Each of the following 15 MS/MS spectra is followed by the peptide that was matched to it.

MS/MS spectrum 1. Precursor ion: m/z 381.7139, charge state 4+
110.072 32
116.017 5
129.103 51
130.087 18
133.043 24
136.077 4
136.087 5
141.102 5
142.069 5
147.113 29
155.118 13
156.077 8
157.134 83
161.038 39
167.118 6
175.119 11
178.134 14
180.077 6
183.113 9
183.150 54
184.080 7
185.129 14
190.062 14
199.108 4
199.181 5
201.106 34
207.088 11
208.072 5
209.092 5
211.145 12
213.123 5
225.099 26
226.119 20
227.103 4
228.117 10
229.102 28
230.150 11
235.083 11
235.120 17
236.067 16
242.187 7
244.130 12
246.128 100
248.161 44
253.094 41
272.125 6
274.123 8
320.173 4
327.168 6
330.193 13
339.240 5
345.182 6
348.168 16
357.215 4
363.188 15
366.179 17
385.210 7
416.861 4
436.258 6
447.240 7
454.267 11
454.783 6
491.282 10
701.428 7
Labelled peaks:
y1	147.113
y2	248.161
y3	363.188
y4	491.282
y11^3+	447.240
b2	185.129
y1-H2O	129.103
y1-NH3	130.087
y2-H2O	230.150
b2-H2O	167.118
a2	157.134
internal PIK	339.240
internal IKD	357.215
internal LDH	366.179
internal PIKD	454.267
immonium H	110.072
immonium C(cam)	133.043
Candidate sequences:
1) AIC(cam)ILDHPIKDTK	almost certain, 99%
Modified residues: carbamidomethylation on C3 | Precursor error: +5.7 ppm | Organism: Mytilus galloprovincialis

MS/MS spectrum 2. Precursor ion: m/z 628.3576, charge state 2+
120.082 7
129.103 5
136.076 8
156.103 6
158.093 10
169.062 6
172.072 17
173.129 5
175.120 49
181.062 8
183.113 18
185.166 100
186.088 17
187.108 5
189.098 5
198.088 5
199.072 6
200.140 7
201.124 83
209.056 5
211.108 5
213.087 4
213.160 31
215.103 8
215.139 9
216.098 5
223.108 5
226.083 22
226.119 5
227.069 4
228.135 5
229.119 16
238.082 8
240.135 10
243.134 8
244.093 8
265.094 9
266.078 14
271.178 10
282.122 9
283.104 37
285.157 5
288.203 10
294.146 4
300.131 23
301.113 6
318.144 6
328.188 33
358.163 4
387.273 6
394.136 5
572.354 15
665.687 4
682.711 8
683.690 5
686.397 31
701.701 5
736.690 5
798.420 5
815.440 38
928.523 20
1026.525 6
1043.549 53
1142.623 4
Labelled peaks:
y1	175.120
y2	288.203
y3	387.273
y5	572.354
y6	686.397
y7	815.440
y8	928.523
y9	1043.549
y10	1142.623
b2	213.160
b3	328.188
y1-NH3	158.093
y2-NH3	271.178
y7-NH3	798.420
y9-NH3	1026.525
a2	185.166
internal NG	172.072
internal GQ	186.088
internal VD-CO	187.108
internal QV-CO	200.140
internal DI-CO	201.124
internal VD	215.103
internal IE-CO	215.139
internal EN-CO	216.098
internal EN-H2O	226.083
internal QV	228.135
internal DI	229.119
internal IE	243.134
internal EN	244.093
internal ENG-H2O	283.104
internal GQV	285.157
internal NGQ	300.131
internal ENG	301.113
internal DIE	358.163
Candidate sequences:
1) LVDIENGQVLR	almost certain, 99%
Modified residues: none | Precursor error: +5.9 ppm | Organism: Mytilus galloprovincialis

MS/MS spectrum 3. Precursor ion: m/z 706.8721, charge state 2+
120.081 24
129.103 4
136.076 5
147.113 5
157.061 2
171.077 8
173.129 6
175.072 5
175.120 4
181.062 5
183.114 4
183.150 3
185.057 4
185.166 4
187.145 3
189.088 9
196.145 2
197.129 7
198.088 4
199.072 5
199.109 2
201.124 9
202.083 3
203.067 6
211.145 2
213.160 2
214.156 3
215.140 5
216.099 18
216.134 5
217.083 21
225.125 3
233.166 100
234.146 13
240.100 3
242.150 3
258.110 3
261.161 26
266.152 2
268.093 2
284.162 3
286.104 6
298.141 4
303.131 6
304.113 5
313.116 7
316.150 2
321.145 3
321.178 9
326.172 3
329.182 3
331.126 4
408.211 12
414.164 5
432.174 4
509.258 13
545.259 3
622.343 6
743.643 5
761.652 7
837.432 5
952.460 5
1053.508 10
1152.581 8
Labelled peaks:
y1	147.113
y2	234.146
y3	321.178
y4	408.211
y5	509.258
y6	622.343
y8	837.432
y9	952.460
y10	1053.508
y11	1152.581
b2	261.161
y1-H2O	129.103
y2-H2O	216.134
a2	233.166
internal SS-H2O	157.061
internal TS-H2O	171.077
internal VT-CO	173.129
internal SS	175.072
internal VT-H2O	183.114
internal DS-H2O	185.057
internal IV-CO	185.166
internal LT-CO	187.145
internal TS	189.088
internal LT-H2O	197.129
internal SQ-H2O	198.088
internal TD-H2O	199.072
internal VT	201.124
internal DS	203.067
internal IV	213.160
internal QL-CO	214.156
internal LT	215.140
internal SQ	216.099
internal TD	217.083
internal QL	242.150
internal TDS-H2O	286.104
internal VTD-H2O	298.141
internal TDS	304.113
internal DSQ-H2O	313.116
internal VTD	316.150
internal SQL	329.182
internal DSQ	331.126
internal TDSQ	432.174
immonium F	120.081
Candidate sequences:
1) FIVTDSQLTSSSK	almost certain, 99%
Modified residues: none | Precursor error: +7.2 ppm | Organism: Mytilus galloprovincialis

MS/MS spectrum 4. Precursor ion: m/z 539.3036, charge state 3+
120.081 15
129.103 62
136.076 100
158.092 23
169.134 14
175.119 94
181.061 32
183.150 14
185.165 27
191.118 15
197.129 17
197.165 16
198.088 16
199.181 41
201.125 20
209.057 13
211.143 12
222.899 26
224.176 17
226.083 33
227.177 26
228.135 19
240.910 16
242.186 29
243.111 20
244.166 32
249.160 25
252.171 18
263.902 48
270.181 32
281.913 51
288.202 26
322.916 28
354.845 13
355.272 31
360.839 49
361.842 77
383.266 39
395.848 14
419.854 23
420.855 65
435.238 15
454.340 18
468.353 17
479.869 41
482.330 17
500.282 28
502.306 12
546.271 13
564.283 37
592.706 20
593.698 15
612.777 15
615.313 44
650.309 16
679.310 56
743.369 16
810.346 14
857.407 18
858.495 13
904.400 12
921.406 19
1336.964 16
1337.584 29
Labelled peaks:
y1	175.119
y2	288.202
y3	435.238
y4	564.283
y5	679.310
y7	921.406
b2	242.186
b3	355.272
b4	468.353
y1-NH3	158.092
y4-CH4SO	500.282
y4-H2O	546.271
y5-CH4SO	615.313
y6-CH4SO	743.369
y7-CH4SO	857.407
b2-H2O	224.176
b3-H2O^2+	169.134
internal KLLV	454.340
Candidate sequences:
1) IKLLVQNQDEM(ox)LR	almost certain, 98%
Modified residues: oxidation on M11 | Precursor error: +7.8 ppm | Organism: Mytilus galloprovincialis

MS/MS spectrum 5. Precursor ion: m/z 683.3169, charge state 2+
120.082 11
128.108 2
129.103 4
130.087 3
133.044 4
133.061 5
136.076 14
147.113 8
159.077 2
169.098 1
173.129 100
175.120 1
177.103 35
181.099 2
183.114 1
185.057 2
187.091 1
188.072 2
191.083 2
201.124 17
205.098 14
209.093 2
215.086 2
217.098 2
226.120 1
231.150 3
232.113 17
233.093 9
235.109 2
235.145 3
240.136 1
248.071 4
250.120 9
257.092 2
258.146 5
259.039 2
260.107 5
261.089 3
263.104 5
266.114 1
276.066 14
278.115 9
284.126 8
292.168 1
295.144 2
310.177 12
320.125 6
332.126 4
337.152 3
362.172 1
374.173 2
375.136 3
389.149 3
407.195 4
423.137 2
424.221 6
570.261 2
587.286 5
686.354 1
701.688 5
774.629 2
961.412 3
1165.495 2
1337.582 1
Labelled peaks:
y1	147.113
y2	310.177
y3	424.221
y4	587.286
y5	686.354
y7	961.412
y9	1165.495
b2	201.124
b3	258.146
y1-H2O	129.103
y1-NH3	130.087
y2-H2O	292.168
y3-NH3	407.195
y4-NH3	570.261
b2-H2O	183.114
b3-H2O	240.136
a2	173.129
internal GF-CO	177.103
internal GF	205.098
internal C(cam)V-CO	232.113
internal FD-CO	235.109
internal DC(cam)-CO	248.071
internal YN-CO	250.120
internal C(cam)V	260.107
internal FD	263.104
internal DC(cam)	276.066
internal YN	278.115
internal GFD	320.125
internal DC(cam)V	375.136
internal FDC(cam)	423.137
immonium F	120.082
immonium C(cam)	133.044
immonium Y	136.076
Candidate sequences:
1) SLGFDC(cam)VYNYK	almost certain, 99%
Modified residues: carbamidomethylation on C6 | Precursor error: +8.9 ppm | Organism: Mytilus galloprovincialis

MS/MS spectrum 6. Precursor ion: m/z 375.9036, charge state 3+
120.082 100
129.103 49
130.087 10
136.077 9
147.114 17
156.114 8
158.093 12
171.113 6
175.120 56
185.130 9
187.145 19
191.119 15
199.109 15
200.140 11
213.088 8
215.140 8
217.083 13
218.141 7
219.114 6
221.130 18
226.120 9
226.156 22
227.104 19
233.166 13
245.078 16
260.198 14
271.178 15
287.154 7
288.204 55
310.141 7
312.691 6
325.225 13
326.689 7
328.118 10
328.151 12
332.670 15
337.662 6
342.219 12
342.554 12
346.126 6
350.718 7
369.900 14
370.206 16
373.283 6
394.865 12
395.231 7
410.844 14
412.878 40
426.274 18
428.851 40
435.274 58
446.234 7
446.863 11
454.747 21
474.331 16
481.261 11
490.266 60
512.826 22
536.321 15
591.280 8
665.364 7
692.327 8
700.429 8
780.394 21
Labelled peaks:
y1	147.114
y2	260.198
y3	373.283
y3^2+	187.145
y4	474.331
y6	700.429
y6^2+	350.718
y9^2+	512.826
y9^3+	342.219
b2	199.109
b4	426.274
b6^2+	326.689
y1-H2O	129.103
y1-NH3	130.087
a2	171.113
p-H2O^3+	369.900
y9^3+ isotope	342.554
Candidate sequences:
1) TPKVPETLLK	almost certain, 99%
Modified residues: none | Precursor error: +7.5 ppm | Organism: Mytilus galloprovincialis

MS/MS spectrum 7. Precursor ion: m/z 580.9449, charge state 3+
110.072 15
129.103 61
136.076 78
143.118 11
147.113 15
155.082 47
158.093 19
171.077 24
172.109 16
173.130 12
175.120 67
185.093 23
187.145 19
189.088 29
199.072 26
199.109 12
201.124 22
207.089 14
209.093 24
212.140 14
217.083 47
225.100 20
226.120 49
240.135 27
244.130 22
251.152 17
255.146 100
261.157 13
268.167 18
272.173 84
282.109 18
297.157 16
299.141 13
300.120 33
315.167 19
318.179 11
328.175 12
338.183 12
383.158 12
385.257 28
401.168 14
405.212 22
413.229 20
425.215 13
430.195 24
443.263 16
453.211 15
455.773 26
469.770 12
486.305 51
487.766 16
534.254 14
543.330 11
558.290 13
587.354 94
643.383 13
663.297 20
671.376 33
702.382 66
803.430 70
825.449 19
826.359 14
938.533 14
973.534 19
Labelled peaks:
y1	147.113
y2	261.157
y3	318.179
y4	405.212
y5	534.254
y6	663.297
y7	826.359
y1-H2O	129.103
y2-NH3	244.130
immonium H	110.072
immonium Y	136.076
Candidate sequences:
1) VSDLHSIYYEESGNK	highly likely, 90%
Modified residues: none | Precursor error: +7.2 ppm

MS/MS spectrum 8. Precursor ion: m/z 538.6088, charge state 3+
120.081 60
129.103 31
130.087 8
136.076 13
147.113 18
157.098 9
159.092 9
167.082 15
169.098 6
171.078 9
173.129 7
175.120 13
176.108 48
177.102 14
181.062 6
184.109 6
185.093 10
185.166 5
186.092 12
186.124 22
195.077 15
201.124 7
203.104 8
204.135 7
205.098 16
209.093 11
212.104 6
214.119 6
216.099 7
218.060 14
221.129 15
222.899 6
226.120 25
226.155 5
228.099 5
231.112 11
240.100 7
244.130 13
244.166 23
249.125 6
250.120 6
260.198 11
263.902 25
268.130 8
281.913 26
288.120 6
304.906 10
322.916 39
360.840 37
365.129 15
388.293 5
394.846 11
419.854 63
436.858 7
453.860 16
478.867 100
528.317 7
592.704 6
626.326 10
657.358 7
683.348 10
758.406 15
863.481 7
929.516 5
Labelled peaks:
y1	147.113
y2	260.198
y3	388.293
y11^2+	626.326
y12^2+	683.348
b2	249.125
y1-H2O	129.103
y1-NH3	130.087
b2-H2O	231.112
a2	221.129
immonium F	120.081
Candidate sequences:
1) FTNPSTC(cam)GFVDKLK	highly likely, 90%
Modified residues: carbamidomethylation on C7 | Precursor error: +7.8 ppm | Organism: Mytilus galloprovincialis

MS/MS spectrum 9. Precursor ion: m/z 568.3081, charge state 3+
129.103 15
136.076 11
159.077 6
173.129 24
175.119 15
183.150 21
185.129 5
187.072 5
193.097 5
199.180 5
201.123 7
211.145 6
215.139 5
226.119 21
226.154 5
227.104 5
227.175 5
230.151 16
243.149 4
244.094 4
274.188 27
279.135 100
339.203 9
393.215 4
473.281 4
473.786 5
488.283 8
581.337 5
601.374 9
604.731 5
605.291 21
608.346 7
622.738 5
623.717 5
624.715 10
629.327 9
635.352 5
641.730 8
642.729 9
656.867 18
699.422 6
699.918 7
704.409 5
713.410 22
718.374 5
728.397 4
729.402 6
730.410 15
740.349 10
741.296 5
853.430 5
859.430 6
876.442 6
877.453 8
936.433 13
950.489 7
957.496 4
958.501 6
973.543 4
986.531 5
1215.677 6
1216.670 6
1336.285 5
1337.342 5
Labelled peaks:
y1	175.119
y2	274.188
y5	605.291
y6	718.374
y8	876.442
b6	629.327
b7	728.397
y9-H2O	957.496
Candidate sequences:
1) DNKTAVVVGTITDDVR	highly likely, 90%
Modified residues: none | Precursor error: +7.5 ppm | Organism: Mytilus galloprovincialis

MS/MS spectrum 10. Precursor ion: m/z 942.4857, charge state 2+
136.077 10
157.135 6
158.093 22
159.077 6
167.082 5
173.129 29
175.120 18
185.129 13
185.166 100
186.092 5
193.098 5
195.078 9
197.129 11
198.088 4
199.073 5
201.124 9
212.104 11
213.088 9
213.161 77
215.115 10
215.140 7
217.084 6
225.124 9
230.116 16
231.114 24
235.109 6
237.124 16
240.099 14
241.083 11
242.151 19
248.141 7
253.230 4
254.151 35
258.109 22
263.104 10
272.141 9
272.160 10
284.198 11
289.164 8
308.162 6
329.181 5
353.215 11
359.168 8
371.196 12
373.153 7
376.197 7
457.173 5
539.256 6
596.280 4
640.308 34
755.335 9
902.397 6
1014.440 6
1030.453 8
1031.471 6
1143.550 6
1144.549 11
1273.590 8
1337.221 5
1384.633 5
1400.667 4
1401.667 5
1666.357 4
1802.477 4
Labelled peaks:
y1	175.120
y3	289.164
y4	376.197
y5	539.256
y6	640.308
y7	755.335
y8	902.397
y9	1030.453
y10	1143.550
y12	1400.667
b2	213.161
b3	284.198
y1-NH3	158.093
y2-NH3	215.115
y3-NH3	272.141
y4-NH3	359.168
a2	185.166
internal LA-CO	157.135
internal AS	159.077
internal SI-CO	173.129
internal LA	185.129
internal DT-H2O	199.073
internal SI	201.124
internal DT	217.084
internal QE-CO	230.116
internal FD-CO	235.109
internal QE-H2O	240.099
internal IQ	242.151
internal LAS-H2O	254.151
internal QE	258.109
internal FD	263.104
internal LAS	272.160
internal SIQ	329.181
internal IQE	371.196
immonium Y	136.077
y12 isotope	1401.667
Candidate sequences:
1) VLASIQEIQFDTYSGGR	almost certain, 99%
Modified residues: none | Precursor error: +7.6 ppm | Organism: Mytilus galloprovincialis

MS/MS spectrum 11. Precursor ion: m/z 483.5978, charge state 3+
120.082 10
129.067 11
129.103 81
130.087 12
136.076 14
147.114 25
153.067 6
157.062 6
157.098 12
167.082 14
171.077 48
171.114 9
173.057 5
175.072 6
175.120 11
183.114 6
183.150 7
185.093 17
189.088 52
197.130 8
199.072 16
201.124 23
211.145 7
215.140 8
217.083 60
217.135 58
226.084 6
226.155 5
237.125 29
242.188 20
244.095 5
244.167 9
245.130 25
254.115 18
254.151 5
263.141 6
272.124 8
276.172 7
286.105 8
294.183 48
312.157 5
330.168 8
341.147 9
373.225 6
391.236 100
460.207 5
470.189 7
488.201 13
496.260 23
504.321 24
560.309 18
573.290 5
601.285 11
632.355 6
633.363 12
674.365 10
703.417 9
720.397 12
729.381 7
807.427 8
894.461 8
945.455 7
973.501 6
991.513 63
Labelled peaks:
y1	147.114
y2	294.183
y3	391.236
y4	504.321
y5	633.363
y6	720.397
y7	807.427
y8	894.461
y9	991.513
y9^2+	496.260
y10^2+	560.309
y12^2+	674.365
b2	217.083
b3	330.168
b7	729.381
b9	945.455
y1-H2O	129.103
y1-NH3	130.087
y2-H2O	276.172
y3-H2O	373.225
y9-H2O	973.501
b2-H2O	199.072
b3-H2O	312.157
a2	189.088
internal SS-H2O	157.062
internal PS-CO	157.098
internal PS-H2O	167.082
internal SS	175.072
internal LP-CO	183.150
internal PS	185.093
internal LP	211.145
internal PF-CO	217.135
internal KP	226.155
internal LK	242.188
internal PF	245.130
internal PSS-H2O	254.115
internal PSS	272.124
internal PSSSE	488.201
internal PSSSEL	601.285
immonium F	120.082
Candidate sequences:
1) TDLKPSSSELPFK	almost certain, 99%
Modified residues: none | Precursor error: +10.8 ppm

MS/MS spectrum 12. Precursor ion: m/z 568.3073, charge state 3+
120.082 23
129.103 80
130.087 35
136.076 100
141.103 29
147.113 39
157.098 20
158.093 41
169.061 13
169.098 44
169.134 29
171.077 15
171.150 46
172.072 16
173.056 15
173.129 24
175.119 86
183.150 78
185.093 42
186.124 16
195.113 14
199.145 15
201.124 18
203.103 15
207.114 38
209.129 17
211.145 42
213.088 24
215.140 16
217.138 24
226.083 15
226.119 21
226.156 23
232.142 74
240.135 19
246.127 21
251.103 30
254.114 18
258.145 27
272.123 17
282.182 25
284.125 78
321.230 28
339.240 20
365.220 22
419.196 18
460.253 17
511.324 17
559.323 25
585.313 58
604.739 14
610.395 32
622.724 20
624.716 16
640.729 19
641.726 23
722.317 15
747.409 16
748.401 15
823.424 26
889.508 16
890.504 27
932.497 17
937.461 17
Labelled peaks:
y1	147.113
b2	226.156
b3	339.240
b5	511.324
b6	610.395
y1-H2O	129.103
y1-NH3	130.087
y2-H2O	258.145
b2-NH3	209.129
b3-H2O	321.230
immonium Y	136.076
Candidate sequences:
1) KPIATVVQGSPADYEK	highly likely, 90%
Modified residues: none | Precursor error: +3.7 ppm | Organism: Mytilus galloprovincialis

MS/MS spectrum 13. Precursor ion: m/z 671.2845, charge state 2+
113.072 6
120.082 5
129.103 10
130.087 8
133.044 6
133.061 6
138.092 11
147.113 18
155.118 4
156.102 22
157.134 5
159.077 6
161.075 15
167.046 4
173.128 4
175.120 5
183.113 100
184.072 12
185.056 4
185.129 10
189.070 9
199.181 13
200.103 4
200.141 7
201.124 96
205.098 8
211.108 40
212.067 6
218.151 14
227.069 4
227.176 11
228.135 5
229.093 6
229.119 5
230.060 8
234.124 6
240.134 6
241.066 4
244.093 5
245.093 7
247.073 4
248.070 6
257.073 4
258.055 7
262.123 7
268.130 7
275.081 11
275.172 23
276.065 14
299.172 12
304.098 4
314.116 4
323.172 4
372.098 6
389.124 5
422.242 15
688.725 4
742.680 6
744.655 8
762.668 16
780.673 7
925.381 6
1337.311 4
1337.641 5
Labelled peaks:
y1	147.113
y2	218.151
y3	275.172
y4	422.242
y8	925.381
b2	229.119
y1-H2O	129.103
y1-NH3	130.087
y2-H2O	200.141
b2-H2O	211.108
b3-H2O	268.130
a2	201.124
internal GMD	304.098
internal C(cam)NN	389.124
immonium F	120.082
immonium C(cam)	133.044
Candidate sequences:
1) EVGMDC(cam)NNFGAK	almost certain, 99%
Modified residues: carbamidomethylation on C6 | Precursor error: +4.1 ppm | Organism: Mytilus galloprovincialis

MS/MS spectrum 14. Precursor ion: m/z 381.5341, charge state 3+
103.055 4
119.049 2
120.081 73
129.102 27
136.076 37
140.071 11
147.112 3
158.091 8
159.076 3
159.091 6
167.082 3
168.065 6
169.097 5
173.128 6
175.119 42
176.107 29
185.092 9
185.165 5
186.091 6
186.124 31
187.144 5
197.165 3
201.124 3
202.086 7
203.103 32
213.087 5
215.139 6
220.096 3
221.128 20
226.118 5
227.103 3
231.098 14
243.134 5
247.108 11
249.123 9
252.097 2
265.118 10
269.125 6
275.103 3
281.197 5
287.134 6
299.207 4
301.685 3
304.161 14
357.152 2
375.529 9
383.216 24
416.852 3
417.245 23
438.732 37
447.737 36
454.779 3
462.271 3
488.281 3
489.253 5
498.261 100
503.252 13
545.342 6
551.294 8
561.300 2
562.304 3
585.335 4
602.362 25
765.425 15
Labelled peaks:
y1	175.119
y2	304.161
y3	417.245
y4	545.342
y5	602.362
y5^2+	301.685
y6	765.425
y6^2+	383.216
y7^2+	447.737
y8^2+	498.261
b2	249.123
y1-NH3	158.091
y2-NH3	287.134
y5-NH3	585.335
y7-H2O^2+	438.732
y8-H2O^2+	489.253
a2	221.128
p-H2O^3+	375.529
internal GK	186.124
internal TE-CO	203.103
internal TE-H2O	213.087
internal IE-CO	215.139
internal TE	231.098
internal IE	243.134
internal GKI	299.207
internal YGKI	462.271
immonium F	120.081
immonium Y	136.076
Candidate sequences:
1) FTEYGKIER	almost certain, 99%
Modified residues: none | Precursor error: +3.2 ppm | Organism: Mytilus galloprovincialis

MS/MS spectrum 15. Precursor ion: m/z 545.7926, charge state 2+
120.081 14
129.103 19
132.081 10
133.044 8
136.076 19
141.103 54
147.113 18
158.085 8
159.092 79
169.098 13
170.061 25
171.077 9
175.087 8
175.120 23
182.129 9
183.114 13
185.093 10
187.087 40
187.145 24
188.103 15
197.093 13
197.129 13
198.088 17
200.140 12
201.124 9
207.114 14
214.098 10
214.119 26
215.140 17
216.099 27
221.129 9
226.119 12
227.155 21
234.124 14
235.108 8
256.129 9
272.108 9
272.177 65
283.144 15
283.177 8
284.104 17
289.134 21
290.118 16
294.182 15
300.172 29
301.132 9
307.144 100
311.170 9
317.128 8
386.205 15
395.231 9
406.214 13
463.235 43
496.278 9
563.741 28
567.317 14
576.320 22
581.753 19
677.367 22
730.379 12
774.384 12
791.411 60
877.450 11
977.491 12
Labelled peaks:
y1	147.113
y2	294.182
y3	395.231
y4	496.278
y5	567.317
y6	730.379
y7	877.450
b2	214.119
y1-H2O	129.103
b2-NH3	197.093
immonium F	120.081
immonium Y	136.076
Candidate sequences:
1) VNFYATTFK	highly likely, 90%
Modified residues: none | Precursor error: +19.4 ppm | Organism: Mytilus galloprovincialis

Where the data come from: Taxonomy: Mytilus galloprovincialis. Marine mussels were exposed for 3 days to benzo[a]pyrene, fullerene (nC60) or mixtures of benzo[a]pyrene with 1 mg/L nC60, against a DMSO vehicle control, to study the interaction of the two contaminants. Label-free shotgun proteomics of digestive gland tissue (3 pooled mussels per replicate) was used alongside DNA damage biomarkers and chemical uptake measurements. Sample details: material: digestive gland. Proteolytic enzyme: trypsin. These spectra were measured on LTQ Orbitrap Velos.